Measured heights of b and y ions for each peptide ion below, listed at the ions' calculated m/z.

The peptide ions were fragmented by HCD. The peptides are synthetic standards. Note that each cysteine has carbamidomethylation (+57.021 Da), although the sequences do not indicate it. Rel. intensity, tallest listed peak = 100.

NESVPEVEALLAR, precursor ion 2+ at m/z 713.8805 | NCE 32
175.1190 2 y1
244.0928 23 b2
246.1561 1 y2
331.1248 8 b3
359.2401 1 y3
430.1932 1 b4
472.3242 1 y4
499.2875 8 y9 2+
543.3613 4 y5
548.8217 1 y10 2+
672.4039 4 y6
771.4723 6 y7
900.5149 3 y8
997.5677 100 y9
1096.6361 4 y10
1183.6681 10 y11

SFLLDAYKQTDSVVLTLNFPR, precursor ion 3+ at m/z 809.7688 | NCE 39
175.1190 23 y1
235.1077 97 b2
272.1717 42 y2
348.1918 56 b3
419.2401 22 y3
461.2758 5 b4
533.2831 46 y4
576.3028 8 b5
646.3671 50 y5
747.4148 100 y6
860.4988 93 y7
959.5673 54 y8
1058.6357 7 y9
1066.5568 6 b9
1145.6677 11 y10
1260.6947 8 y11
1361.7423 8 y12
1369.6635 6 b12
1489.8009 7 y13

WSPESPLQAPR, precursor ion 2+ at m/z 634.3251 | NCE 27
175.1190 1 y1
272.1717 3 y2
274.1186 7 b2
292.6794 1 y5 2+
341.2057 2 y6 2+
343.2088 4 y3
384.7218 3 y7 2+
449.2431 1 y8 2+
471.2674 2 y4
497.7694 100 y9 2+
500.2140 1 b4
541.2855 6 y10 2+
584.3515 1 y5
587.2460 1 b5
681.4042 18 y6
768.4363 17 y7
797.3828 1 b7
897.4789 5 y8
925.4414 1 b8
994.5316 21 y9
996.4785 1 b9
1081.5636 3 y10

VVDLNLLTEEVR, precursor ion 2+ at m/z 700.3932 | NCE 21
175.1190 15 y1
199.1441 61 b2
274.1874 13 y2
314.1711 57 b3
403.2299 15 y3
427.2551 24 b4
487.2693 2 y8 2+
532.2725 25 y4
541.2980 24 b5
543.8113 5 y9 2+
601.3248 9 y10 2+
633.3203 85 y5
650.8590 8 y11 2+
654.3821 39 b6
746.4043 100 y6
767.4662 16 b7
859.4883 41 y7
868.5139 4 b8
973.5313 63 y8
997.5565 2 b9
1086.6154 18 y9
1126.5990 3 b10
1201.6423 78 y10
1225.6675 3 b11
1300.7107 3 y11

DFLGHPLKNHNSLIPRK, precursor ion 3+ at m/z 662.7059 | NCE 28
147.1128 11 y1
263.1026 24 b2
376.1867 4 b3
400.2667 10 y3
414.2585 3 y7 2+
433.2082 2 b4
482.7880 10 y8 2+
513.3508 7 y4
539.8094 3 y9 2+
570.2671 24 b5
580.3040 13 b10 2+
603.8569 5 y10 2+
626.4348 10 y5
637.3254 19 b11 2+
660.3989 4 y11 2+
680.8415 7 b12 2+
708.9254 100 y12 2+
713.4669 22 y6
737.3835 6 b13 2+
777.4548 9 y13 2+
793.9255 5 b14 2+
805.9655 30 y14 2+
827.5098 16 y7
862.5076 12 y15 2+
964.5687 5 y8